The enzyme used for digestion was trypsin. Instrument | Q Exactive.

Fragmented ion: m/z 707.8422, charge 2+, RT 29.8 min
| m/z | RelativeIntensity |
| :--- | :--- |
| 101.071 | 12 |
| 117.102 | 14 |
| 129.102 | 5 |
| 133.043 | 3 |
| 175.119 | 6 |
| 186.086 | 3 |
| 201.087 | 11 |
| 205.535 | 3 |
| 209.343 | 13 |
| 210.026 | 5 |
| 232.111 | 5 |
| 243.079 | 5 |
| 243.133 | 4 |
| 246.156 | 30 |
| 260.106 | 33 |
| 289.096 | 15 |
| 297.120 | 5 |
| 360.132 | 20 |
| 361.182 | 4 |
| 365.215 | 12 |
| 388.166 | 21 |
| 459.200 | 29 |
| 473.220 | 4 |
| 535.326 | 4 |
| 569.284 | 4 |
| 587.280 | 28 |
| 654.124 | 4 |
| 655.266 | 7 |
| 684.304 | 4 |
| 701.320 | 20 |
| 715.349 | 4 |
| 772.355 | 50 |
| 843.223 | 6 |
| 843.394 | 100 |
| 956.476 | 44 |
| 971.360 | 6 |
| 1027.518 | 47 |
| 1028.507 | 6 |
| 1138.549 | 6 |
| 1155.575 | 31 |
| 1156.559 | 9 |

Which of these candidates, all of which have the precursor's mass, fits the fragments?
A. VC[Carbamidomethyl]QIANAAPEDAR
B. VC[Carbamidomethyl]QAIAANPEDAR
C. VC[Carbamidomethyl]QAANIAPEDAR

VC[Carbamidomethyl]QAIAANPEDAR, labeled B. b and y ion matches: 9 for A, 13 for B and 10 for C.

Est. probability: 99%
Peak labels: imm(Q) = 101.071, imm(C(cam)) = 133.043, y1 = 175.119, internal AN = 186.086, a2 = 232.111, y2 = 246.156, b2 = 260.106, internal C[Carbamidomethyl]Q = 289.096, internal C[Carbamidomethyl]QA = 360.132, y3 = 361.182, b3 = 388.166, b4 = 459.200, internal C[Carbamidomethyl]QAI = 473.220, y11-H2O++ = 569.284, y5 = 587.280, y6 = 701.320, y7 = 772.355, y8 = 843.394, y9 = 956.476, y10 = 1027.518, y11-NH3 = 1138.549, y11 = 1155.575